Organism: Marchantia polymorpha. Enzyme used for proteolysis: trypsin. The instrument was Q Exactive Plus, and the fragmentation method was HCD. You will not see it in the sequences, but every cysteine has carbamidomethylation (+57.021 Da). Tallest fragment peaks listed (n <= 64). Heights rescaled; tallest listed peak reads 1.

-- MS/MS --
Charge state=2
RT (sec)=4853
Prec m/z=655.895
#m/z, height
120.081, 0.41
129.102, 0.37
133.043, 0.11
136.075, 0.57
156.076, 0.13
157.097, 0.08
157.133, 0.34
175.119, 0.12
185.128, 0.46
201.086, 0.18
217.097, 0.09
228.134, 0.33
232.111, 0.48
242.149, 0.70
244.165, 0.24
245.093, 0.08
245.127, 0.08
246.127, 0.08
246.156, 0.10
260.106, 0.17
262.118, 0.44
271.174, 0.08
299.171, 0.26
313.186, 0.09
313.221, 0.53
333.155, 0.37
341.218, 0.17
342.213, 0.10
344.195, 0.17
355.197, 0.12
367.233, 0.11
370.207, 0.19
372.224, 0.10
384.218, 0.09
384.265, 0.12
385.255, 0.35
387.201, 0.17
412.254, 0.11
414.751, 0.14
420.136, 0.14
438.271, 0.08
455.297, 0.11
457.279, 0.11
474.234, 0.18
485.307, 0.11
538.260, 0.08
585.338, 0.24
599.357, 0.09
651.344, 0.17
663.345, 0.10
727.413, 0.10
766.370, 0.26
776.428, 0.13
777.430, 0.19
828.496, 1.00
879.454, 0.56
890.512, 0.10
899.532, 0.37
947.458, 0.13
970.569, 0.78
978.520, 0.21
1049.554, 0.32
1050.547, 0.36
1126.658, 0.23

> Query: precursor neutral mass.
1309.775 Da, which is the difference m/z − 1.00728 multiplied by 2.

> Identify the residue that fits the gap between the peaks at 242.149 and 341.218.
Gap of 99.069 observed, consistent with residue mass 99.068 for valine (V).

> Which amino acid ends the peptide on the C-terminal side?
K, that is, lysine.

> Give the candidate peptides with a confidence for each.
{"LAGVAAPFVLQPK": 0.99}

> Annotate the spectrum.
244.165 y2 | 372.224 y3 | 485.307 y4 | 828.496 y7 | 414.751 y7^2 | 899.532 y8 | 970.569 y9 | 1126.658 y11 | 599.357 y12^2 | 185.128 b2 | 242.149 b3 | 341.218 b4 | 412.254 b5 | 727.413 b8 | 129.102 y1-H2O | 355.197 y3-NH3 | 157.133 a2 | 313.221 a4 | 228.134 int AGV | 299.171 int AGVA | 344.195 int PFV | 387.201 int AAPF | 438.271 int VLQP | 457.279 int PFVL | 585.338 int PFVLQ | 120.081 imm. F
Further peaks fit a co-eluting peptide: FNAVLDIYEAR, 2+, precursor 655.84. Ions: 175.119 y1 | 246.156 y2 | 262.118 b2 | 333.155 b3 | 538.260 y4 | 651.344 y5 | 766.370 y6 | 879.454 y7 | 978.520 y8 | 1049.554 y9